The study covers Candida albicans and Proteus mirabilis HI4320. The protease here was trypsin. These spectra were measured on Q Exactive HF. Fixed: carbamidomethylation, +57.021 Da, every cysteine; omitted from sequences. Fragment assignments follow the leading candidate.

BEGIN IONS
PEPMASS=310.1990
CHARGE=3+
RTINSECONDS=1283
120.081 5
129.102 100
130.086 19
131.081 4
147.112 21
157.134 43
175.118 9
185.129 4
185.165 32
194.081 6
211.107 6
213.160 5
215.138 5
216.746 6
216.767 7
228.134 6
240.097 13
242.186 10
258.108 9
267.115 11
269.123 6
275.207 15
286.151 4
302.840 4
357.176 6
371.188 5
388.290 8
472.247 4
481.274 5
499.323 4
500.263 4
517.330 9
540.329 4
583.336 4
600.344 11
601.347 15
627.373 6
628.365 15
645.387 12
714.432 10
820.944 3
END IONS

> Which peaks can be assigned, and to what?
y1 147.112
y2 275.207
y3 388.290
y4 517.330
y5 645.387
b2 185.129
y1-H2O 129.102
y1-NH3 130.086
y4-H2O 499.323
y5-H2O 627.373
y5-NH3 628.365
a2 157.134
internal VQE 357.176
internal QEL 371.188

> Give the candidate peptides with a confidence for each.
ALVQELKK, probability 99%

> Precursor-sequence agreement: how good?
m/z (calc) = 310.1990; error = -0.2 ppm.